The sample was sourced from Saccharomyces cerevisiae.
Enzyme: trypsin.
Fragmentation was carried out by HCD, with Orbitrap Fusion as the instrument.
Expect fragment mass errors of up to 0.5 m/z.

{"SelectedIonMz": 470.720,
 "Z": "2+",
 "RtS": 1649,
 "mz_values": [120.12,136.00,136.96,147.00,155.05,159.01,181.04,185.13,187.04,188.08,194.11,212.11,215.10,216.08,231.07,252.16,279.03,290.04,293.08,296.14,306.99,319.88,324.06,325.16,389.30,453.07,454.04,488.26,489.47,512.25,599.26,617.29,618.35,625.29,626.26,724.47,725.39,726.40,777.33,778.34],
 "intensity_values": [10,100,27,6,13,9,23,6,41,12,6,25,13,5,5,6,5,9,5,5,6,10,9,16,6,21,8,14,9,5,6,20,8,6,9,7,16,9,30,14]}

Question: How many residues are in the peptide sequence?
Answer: 7 residues in total.

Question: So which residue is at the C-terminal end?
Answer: It is lysine (K).

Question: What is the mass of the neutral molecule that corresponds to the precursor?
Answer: With 1.00728 as the proton mass, (m/z − 1.00728) × 2 = 939.425 Da.

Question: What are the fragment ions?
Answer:
* 155.05 = y_1 +K[Label:13C(6)15N(2)]
* 212.11 = y_2 +G
* 325.16 = y_3 +L
* 488.26 = y_4 +Y
* 617.29 = y_5 +E
* 777.33 = y_6 +C[Carbamidomethyl]
* 389.30 = y_6++
* 324.06 = b_2 +YC[Carbamidomethyl]
* 453.07 = b_3 +E
* 194.11 = y_2-H2O
* 599.26 = y_5-H2O
* 296.14 = a_2
* 454.04 = b_3 isotope
* 618.35 = y_5 isotope
* 778.34 = y_6 isotope

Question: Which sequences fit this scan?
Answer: YC[Carbamidomethyl]EYLGK[Label:13C(6)15N(2)], 0.99

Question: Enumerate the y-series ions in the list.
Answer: y1, y2, y3, y4, y5 and y6.

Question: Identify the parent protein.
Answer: eIF-2-alpha kinase activator GCN1 (GCN1, P33892), residues 251 to 257.

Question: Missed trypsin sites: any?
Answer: No.

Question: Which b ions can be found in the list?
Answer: b2 and b3.